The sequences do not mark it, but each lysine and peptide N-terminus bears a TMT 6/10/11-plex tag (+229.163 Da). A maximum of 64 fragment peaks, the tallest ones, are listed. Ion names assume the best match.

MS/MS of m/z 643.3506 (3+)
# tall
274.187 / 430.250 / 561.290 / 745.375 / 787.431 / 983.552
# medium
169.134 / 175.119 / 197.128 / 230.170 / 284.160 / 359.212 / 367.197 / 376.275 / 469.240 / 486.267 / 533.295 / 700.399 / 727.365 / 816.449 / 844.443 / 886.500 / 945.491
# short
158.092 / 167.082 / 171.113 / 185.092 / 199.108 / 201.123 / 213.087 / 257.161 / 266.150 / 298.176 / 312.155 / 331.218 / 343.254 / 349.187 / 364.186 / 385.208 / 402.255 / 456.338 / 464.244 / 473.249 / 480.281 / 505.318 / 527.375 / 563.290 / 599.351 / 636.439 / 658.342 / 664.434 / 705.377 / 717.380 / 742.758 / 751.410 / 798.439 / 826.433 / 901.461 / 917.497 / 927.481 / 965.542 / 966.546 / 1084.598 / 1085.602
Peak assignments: y1-NH3 (158.09), int PS-H2O (167.08), int PV-CO (169.13), int TP-CO (171.11), y1 (175.12), int PS (185.09), int PV (197.13), int TP (199.11), int VT (201.12), int PD (213.09), intact tag (230.17), y2-NH3 (257.16), int PSV-H2O (266.15), y2 (274.19), int PSV (284.16), int VTP (298.18), int PDV (312.16), a1 (331.22), b1 (359.21), int PSVT (385.21), a2 (402.26), b2 (430.25), y4-NH3 (469.24), y4 (486.27), a3 (533.30), b3 (561.29), y5 (599.35), b4 (658.34), y6 (700.40), a5 (717.38), b5-H2O (727.37), b5 (745.38), y7 (787.43), a6 (816.45), b6-H2O (826.43), b6 (844.44), y8 (886.50), a7 (917.50), b7-H2O (927.48), b7 (945.49), y9-H2O (965.54), y9-H2O 13C (966.55), y9 (983.55), y10 (1084.60), y10 13C (1085.60)
ID: EAMPSVTPVSTIPDVR (99%)
PTMs: only the fixed ones
Formula: C81[13C]4H143N20[15N]O27S
Monoisotopic mass: 1927.0288 Da
Intensity explained: 90%
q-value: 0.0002
Protein: Ankyrin 2, isoform U (Ank2, M9MRX4)
Protein positions: 5463-5478
Residues the ladder does not order: P13-D14

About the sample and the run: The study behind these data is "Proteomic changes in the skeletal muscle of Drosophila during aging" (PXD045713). In terms of species, the sample is from Drosophila melanogaster. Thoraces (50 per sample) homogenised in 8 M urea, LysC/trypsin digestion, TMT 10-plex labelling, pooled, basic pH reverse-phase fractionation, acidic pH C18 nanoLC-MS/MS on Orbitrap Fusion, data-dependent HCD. The sample: run type: fraction series; strain: w1118; material: thorax (skeletal muscle), male; mixed conditions: age 1 week and 8 weeks; fraction: 12. The proteins had been digested by trypsin. Recorded with HCD fragmentation (instrument: Orbitrap Fusion).